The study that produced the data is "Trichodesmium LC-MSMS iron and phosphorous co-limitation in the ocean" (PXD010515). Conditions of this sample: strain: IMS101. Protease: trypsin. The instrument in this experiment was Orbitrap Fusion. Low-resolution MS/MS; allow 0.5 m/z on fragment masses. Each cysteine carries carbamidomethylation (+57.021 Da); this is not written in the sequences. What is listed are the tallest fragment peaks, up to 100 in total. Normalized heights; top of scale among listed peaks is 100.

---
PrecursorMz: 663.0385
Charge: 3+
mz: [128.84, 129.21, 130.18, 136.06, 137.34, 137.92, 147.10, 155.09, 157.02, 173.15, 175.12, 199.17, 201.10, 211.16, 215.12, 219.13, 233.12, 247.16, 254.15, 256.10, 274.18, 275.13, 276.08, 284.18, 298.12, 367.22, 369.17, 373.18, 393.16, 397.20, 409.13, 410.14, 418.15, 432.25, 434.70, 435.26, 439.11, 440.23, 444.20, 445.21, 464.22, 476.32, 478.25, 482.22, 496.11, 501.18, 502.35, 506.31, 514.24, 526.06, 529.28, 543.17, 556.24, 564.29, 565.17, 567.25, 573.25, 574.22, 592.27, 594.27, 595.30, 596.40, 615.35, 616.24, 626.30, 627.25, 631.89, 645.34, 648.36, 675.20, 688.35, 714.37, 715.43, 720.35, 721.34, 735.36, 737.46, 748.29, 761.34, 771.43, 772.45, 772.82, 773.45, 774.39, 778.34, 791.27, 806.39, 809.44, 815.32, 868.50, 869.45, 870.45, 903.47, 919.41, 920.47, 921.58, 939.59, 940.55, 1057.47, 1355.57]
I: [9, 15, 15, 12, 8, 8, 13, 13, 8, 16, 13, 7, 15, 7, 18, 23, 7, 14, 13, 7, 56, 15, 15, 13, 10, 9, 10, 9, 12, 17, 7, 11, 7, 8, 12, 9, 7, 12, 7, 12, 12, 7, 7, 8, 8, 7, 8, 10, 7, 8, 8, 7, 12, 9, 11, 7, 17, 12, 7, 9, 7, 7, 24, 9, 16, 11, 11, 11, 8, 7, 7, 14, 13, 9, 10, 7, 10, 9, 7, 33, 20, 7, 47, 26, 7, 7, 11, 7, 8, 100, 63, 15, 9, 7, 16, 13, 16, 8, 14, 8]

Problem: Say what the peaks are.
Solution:
* 175.12 = y1
* 274.18 = y2
* 502.35 = y4
* 615.35 = y5
* 714.37 = y6
* 771.43 = y7
* 868.50 = y8
* 434.70 = y8(2+)
* 939.59 = y9
* 201.10 = b2
* 626.30 = b6
* 773.45 = b7
* 920.47 = b8
* 256.10 = y2-18
* 409.13 = b4-17
* 903.47 = b8-17
* 173.15 = a2
* 616.24 = y5 isotope
* 772.45 = y7 isotope
* 774.39 = b7 isotope
* 869.45 = y8 isotope
* 940.55 = y9 isotope

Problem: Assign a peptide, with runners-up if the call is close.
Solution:
1) SLKPEAFFQAPGVILDVR	firm